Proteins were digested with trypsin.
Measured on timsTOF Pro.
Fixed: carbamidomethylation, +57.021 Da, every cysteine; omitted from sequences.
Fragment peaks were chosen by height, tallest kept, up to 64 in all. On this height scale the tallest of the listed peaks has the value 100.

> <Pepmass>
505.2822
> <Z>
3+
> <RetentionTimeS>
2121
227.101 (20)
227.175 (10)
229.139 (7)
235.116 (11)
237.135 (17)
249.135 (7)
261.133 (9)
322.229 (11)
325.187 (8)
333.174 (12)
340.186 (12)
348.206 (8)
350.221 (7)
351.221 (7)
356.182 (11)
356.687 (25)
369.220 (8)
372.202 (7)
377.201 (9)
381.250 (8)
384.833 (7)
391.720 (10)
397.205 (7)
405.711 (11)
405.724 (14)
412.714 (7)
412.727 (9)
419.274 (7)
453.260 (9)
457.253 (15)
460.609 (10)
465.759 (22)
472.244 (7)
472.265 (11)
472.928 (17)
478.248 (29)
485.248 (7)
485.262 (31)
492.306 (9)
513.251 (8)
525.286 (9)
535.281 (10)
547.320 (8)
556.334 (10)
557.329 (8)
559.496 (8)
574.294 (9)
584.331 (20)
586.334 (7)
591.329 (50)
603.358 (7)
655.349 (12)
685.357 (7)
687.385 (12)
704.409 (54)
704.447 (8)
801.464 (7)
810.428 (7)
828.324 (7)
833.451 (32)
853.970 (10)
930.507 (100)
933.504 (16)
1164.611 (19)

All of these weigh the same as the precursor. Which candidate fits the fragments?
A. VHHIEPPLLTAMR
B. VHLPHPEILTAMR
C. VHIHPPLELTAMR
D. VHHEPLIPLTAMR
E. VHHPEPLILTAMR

Option: B; peptide: VHLPHPEILTAMR. Matched b and y ions by option: 8 for A, 13 for B, 10 for C, 5 for D and 7 for E.

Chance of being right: 99%
Matched peaks: 930.507 (y8) | 704.409 (y6) | 591.329 (y5) | 833.451 (y7) | 485.262 (int. HLPH) | 478.248 (y4) | 465.759 (y8^2) | 584.331 (b5) | 227.101 (int. PE) | 1164.611 (y10) | 237.135 (b2) | 457.253 (y8-NH3^2) | 340.186 (int. PEI) | 687.385 (y6-NH3) | 405.711 (b7^2) | 322.229 (a3) | 227.175 (int. IL) | 556.334 (a5) | 377.201 (y3) | 574.294 (y5-NH3) | 453.260 (b8-H2O^2) | 525.286 (y9-H2O^2) | 348.206 (int. HLP) | 350.221 (b3) | 810.428 (b7)